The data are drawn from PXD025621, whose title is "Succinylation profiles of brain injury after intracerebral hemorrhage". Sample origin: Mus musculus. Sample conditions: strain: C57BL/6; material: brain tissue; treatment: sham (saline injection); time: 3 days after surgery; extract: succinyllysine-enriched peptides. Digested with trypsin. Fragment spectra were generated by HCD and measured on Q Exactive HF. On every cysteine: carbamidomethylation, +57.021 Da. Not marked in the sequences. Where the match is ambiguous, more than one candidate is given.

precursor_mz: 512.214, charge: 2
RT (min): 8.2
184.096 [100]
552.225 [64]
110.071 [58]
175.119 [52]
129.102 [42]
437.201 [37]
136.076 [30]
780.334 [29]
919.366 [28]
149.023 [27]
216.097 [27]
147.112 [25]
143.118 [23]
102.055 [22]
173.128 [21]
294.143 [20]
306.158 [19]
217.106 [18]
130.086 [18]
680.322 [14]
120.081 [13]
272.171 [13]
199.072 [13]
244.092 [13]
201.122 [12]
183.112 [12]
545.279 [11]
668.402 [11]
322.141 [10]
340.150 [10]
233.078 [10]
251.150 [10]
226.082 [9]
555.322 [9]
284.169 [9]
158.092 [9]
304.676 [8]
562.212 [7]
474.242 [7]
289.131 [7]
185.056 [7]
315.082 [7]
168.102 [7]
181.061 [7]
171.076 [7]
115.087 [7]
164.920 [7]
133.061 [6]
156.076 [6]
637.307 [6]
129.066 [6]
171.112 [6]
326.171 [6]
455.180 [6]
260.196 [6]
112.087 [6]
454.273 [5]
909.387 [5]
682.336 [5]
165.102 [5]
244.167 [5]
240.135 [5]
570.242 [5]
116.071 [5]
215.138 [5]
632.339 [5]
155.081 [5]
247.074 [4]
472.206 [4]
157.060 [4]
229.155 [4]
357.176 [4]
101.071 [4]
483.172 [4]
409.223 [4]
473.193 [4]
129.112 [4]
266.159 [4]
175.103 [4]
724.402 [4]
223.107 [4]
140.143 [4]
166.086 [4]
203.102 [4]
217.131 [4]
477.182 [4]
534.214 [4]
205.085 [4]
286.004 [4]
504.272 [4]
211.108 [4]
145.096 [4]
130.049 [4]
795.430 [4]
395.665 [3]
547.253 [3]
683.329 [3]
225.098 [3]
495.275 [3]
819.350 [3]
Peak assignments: 175.119 [y1 +R]; 306.158 [y2 +M]; 437.201 [y3 +M]; 552.225 [y4 +D]; 780.334 [y5 +K(succ)]; 909.387 [y6 +E]; 244.092 [b2 +NE]; 472.206 [b3 +K(succ)]; 158.092 [y1-NH3]; 289.131 [y2-NH3]; 534.214 [y4-H2O]; 226.082 [b2-H2O]; 455.180 [b3-NH3]; 216.097 [a2]; 102.055 [immonium E]; 112.087 [immonium R-NH3]; 129.112 [immonium R]
Ranked matches:
  NEK(succ)DMMR (firm, 99%)
PTMs: succinylation on K3
Formula: C39H66N12O16S2
Cleavages seen: 6 of 6
Residues the ladder does not order: none